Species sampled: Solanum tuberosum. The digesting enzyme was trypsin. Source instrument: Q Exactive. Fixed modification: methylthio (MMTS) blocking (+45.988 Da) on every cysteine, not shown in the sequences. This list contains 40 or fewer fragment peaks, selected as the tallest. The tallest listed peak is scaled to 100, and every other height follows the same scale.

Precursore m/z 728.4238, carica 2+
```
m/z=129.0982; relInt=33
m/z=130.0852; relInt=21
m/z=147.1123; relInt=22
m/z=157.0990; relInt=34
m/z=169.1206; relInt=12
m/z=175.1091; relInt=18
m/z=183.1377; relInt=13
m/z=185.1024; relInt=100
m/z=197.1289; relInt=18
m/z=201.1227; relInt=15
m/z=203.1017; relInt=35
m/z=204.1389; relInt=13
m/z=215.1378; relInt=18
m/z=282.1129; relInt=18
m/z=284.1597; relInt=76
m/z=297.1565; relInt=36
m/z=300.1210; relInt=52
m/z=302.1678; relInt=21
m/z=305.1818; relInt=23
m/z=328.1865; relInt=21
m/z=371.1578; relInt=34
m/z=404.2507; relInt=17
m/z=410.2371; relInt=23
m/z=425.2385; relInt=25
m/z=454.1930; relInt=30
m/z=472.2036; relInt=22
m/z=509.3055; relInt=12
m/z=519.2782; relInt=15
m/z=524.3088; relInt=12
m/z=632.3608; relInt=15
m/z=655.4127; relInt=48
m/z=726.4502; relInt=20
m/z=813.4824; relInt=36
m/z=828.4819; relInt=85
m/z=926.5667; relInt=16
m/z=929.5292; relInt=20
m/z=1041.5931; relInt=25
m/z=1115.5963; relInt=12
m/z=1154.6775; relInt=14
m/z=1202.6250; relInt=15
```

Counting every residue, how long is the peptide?
Residues: 14.

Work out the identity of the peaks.
m/z 284.1597: b3-H2O
m/z 655.4127: y6
m/z 813.4824: y8
m/z 297.1565: internal PAQ
m/z 203.1017: b2
m/z 1041.5931: y10
m/z 410.2371: internal PAQL
m/z 147.1123: y1
m/z 302.1678: b3
m/z 328.1865: internal VLD
m/z 130.0852: y1-NH3
m/z 726.4502: y7
m/z 175.1091: a2
m/z 926.5667: y9
m/z 1154.6775: y11
m/z 509.3055: internal PAQLV

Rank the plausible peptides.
{"TTVLDLSAPAQLVK": "99%"}

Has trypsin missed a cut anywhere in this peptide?
It has none.